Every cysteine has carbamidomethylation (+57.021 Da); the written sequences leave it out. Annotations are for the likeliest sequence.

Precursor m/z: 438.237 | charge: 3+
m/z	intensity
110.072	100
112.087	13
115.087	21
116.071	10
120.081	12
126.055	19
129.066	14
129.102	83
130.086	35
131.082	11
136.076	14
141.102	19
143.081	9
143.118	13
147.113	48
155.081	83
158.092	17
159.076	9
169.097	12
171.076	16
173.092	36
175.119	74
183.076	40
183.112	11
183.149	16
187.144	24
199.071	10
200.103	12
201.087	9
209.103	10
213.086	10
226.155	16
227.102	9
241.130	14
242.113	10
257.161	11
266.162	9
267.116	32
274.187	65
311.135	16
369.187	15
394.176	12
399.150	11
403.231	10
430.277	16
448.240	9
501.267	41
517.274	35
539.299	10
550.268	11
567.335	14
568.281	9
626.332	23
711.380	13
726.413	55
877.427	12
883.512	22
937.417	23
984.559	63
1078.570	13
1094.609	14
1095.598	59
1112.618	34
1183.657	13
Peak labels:
* 112.087 = immonium R-NH3
* 158.092 = y1-NH3
* 173.092 = a2
* 175.119 = y1
* 183.076 = b2-H2O
* 201.087 = b2
* 257.161 = y2-NH3
* 274.187 = y2
* 311.135 = b3-H2O
* 403.231 = y3
* 517.274 = y4
* 568.281 = b5-H2O
* 883.512 = y7
* 984.559 = y8
* 1094.609 = y9-H2O
* 1095.598 = y9-NH3
* 1112.618 = y9
* 1183.657 = y10
Leading candidate: EAQTRPINEVR, 99%
Mods: none
Calculated monoisotopic mass: 1311.6895 Da
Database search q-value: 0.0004
Observed mass: 1311.689 Da
Residues whose order the peaks leave open: R5-I7

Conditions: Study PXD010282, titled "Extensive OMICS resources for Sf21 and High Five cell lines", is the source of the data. The study covers Spodoptera frugiperda and Trichoplusia ni. Conditions of this sample: strain: Sf21; material: cells; extract: tryptic peptides, high pH reversed-phase prefractionated; method: MaxQuant Andromeda peak list, HCD FTMS. Cleavage enzyme: trypsin. Fragment m/z values are singly charged equivalents where a charge could be assigned, and as recorded otherwise.